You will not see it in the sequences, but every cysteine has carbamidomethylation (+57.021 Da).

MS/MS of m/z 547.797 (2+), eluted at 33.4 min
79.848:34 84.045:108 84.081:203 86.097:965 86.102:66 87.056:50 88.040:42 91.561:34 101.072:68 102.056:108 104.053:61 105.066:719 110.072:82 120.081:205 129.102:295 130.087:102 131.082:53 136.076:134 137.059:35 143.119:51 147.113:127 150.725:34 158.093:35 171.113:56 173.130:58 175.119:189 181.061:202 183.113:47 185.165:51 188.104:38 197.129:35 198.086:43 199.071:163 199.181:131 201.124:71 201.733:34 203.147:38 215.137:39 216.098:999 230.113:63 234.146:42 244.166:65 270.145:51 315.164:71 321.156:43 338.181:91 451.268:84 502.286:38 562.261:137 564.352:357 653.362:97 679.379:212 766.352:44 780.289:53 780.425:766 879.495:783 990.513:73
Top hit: SQVTDLLYR
Estimated probability: 0.99
PTMs: none
Molecular formula: C48H79N13O16
Matched intensity: 60%
Bond coverage: 7 of 8
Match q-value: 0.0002
Source protein: Large ribosomal subunit protein bL17 (rplQ, B0MGW5)
Protein positions: 20-28
Measured neutral mass: 1093.579 Da
Order taken from the database: S1-Q2
Fragment matches: 175.119 [y1], 338.181 [y2], 451.268 [y3], 564.352 [y4], 679.379 [y5], 780.425 [y6], 879.495 [y7], 216.098 [b2], 315.164 [b3], 158.093 [y1-NH3], 321.156 [y2-NH3], 198.086 [b2-H2O], 199.071 [b2-NH3], 188.104 [a2], 173.130 [internal VT-CO], 183.113 [internal VT-H2O], 201.124 [internal VT], 84.045 [imm Q-NH3], 86.097 [imm L/I], 88.040 [imm D], 101.072 [imm Q], 136.076 [imm Y]

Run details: Species in the dataset: Anaerostipes caccae and Pseudoramibacter alactolyticus. Sample conditions: material: cells; time: mid-exponential phase. Peptides were generated by digestion with trypsin. The peptide ions were fragmented by HCD; the mass spectrometer was Q Exactive.